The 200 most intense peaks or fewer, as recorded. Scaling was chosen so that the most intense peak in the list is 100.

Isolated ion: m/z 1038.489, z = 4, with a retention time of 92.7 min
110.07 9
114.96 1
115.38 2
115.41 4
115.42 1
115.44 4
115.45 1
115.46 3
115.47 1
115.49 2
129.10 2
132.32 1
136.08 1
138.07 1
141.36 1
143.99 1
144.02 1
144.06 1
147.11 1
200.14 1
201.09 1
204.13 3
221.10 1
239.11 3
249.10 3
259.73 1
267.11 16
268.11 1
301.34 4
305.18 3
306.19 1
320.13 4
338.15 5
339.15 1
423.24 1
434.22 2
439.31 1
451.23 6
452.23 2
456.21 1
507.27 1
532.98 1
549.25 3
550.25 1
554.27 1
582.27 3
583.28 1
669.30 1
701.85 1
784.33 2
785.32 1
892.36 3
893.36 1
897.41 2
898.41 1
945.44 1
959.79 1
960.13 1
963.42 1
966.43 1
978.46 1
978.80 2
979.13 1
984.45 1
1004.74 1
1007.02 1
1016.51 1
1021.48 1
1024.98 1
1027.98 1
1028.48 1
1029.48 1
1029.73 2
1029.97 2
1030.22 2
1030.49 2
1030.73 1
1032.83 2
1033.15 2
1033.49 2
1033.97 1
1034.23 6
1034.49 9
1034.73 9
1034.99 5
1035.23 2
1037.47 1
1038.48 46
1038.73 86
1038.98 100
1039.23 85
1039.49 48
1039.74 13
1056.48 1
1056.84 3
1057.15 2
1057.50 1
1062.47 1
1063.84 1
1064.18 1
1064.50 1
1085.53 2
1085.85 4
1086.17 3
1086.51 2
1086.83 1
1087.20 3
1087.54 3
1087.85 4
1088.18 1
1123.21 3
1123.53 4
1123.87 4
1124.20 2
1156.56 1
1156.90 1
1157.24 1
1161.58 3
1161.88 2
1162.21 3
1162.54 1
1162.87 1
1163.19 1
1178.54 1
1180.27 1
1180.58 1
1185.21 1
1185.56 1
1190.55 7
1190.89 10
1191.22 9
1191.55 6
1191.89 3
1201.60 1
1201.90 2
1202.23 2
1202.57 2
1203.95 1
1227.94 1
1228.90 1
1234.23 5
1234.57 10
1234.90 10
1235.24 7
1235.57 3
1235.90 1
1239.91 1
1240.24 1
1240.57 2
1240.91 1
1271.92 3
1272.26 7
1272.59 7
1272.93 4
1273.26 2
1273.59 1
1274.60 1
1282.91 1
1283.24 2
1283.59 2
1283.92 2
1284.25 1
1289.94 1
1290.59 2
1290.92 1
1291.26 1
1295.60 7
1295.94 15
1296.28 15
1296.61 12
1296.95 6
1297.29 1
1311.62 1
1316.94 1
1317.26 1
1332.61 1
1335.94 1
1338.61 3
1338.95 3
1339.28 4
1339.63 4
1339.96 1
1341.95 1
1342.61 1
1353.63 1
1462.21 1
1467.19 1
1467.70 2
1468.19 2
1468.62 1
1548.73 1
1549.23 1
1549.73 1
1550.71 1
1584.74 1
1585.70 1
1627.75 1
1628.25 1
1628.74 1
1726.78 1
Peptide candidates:
1. HEALMSDLSAYGSSIQALREQAQSCRQQVAPMDDETGK (prob. 0.99)
Modifications: none
Calculated monoisotopic mass: 4149.9154 Da
Cleavages seen: 20 of 37
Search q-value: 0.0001
Organism: Mus musculus
Residues the ladder does not order: G12-Q27, P31-D33
Labelled peaks:
imm(H) 110.07
y1-18 129.10
imm(Y) 136.08
y1 147.11
internal EA 201.09
y2 204.13
a2 239.11
b2-18 249.10
b2 267.11
b2+i 268.11
y3 305.18
y3+i 306.19
b3-18 320.13
b3 338.15
b3+i 339.15
a4 423.24
y4 434.22
b4 451.23
b4+i 452.23
y5 549.25
y5+i 550.25
a5 554.27
b5 582.27
b5+i 583.28
b6 669.30
b7 784.33
y8 892.36
y8+i 893.36
b8 897.41
b8+i 898.41
y9 963.42
b9-18 966.43
y27(3+) 978.46
y27(3+)+i 978.80
y27(3+)+2i 979.13
b9 984.45
b28(3+) 1030.49
y28(3+) 1032.83
precursor-18(4+) 1033.97
precursor-17(4+) 1034.23
precursor-17(4+)+i 1034.49
precursor-17(4+)+2i 1034.73
precursor-17(4+)+3i 1034.99
precursor(4+) 1038.48
precursor(4+)+i 1038.73
precursor(4+)+2i 1038.98
precursor(4+)+3i 1039.23
y29(3+) 1056.48
y10 1062.47
b30(3+) 1087.20
b30(3+)+i 1087.54
y31(3+) 1123.21
y31(3+)+i 1123.53
y31(3+)+2i 1123.87
y31(3+)+3i 1124.20
y11 1190.55
y11+i 1191.55
y34(3+) 1234.23
y34(3+)+i 1234.57
y34(3+)+2i 1234.90
y34(3+)+3i 1235.24
b34(3+) 1239.91
b34(3+)+i 1240.24
b34(3+)+2i 1240.57
b34(3+)+3i 1240.91
y35(3+) 1271.92
y35(3+)+i 1272.26
y35(3+)+2i 1272.59
y35(3+)+3i 1272.93
b35(3+) 1282.91
b35(3+)+i 1283.24
b35(3+)+2i 1283.59
b35(3+)+3i 1283.92
y36(3+) 1295.60
y36(3+)+i 1295.94
y36(3+)+2i 1296.28
y36(3+)+3i 1296.61
y37(3+) 1338.61
y37(3+)+i 1338.95
y37(3+)+2i 1339.28
y37(3+)+3i 1339.63
y27(2+) 1467.19
y27(2+)+i 1467.70
y28(2+) 1548.73
y28(2+)+i 1549.23
y28(2+)+2i 1549.73
y30(2+) 1627.75
y30(2+)+i 1628.25

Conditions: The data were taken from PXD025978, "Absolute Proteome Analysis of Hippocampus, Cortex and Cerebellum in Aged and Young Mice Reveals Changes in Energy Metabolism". The sample is from Mus musculus. The peptides come from proteins digested with trypsin. Measured on Q Exactive HF (HCD).